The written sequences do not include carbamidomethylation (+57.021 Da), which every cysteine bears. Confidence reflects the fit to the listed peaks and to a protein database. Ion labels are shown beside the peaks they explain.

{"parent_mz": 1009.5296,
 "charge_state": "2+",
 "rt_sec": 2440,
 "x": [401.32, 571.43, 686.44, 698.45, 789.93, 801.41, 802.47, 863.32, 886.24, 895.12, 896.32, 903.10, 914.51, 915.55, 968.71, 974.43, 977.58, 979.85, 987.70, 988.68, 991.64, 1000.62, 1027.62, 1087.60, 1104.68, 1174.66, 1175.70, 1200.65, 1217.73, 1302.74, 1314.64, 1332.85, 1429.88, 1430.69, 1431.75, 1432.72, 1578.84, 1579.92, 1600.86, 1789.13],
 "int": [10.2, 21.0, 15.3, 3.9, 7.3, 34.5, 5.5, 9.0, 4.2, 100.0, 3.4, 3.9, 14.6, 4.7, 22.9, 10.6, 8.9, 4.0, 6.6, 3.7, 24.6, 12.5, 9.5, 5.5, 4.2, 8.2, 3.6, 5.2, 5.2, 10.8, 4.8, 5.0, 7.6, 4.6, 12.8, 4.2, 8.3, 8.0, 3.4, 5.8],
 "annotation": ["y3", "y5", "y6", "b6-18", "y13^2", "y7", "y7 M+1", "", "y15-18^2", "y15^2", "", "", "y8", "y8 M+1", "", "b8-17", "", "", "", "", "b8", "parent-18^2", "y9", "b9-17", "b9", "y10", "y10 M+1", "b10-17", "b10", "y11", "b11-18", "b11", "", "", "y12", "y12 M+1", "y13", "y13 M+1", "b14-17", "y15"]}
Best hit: QTPIFEQM(ox)LIDDGILLR
Match probability: 0.99
Modified residues: oxidation on M8; Formula: C90H148N22O28S; Calculated mass: 2017.0554 Da; Error: -5.3 ppm; Backbone bonds with an ion: 11 of 16; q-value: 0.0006; Source protein: GDP-polyphosphate phosphotransferase (ppk2, O05877); Residues: 153-169; Organism: Mycobacterium tuberculosis; Measured neutral mass: 2017.045 Da; Order not fixed by the main ion series: Q1-T2, P3-I4, G13-I14, L15-R17

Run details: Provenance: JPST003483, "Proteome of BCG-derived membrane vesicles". This sample is of Mycobacterium tuberculosis variant bovis BCG origin. Recorded for this sample: strain: BCG; material: membrane vesicles; extract: SDS-PAGE in-gel tryptic digest. The enzyme used for digestion was trypsin. Acquisition instrument: LTQ Orbitrap Velos Pro. Fragment tolerance: 0.5 m/z.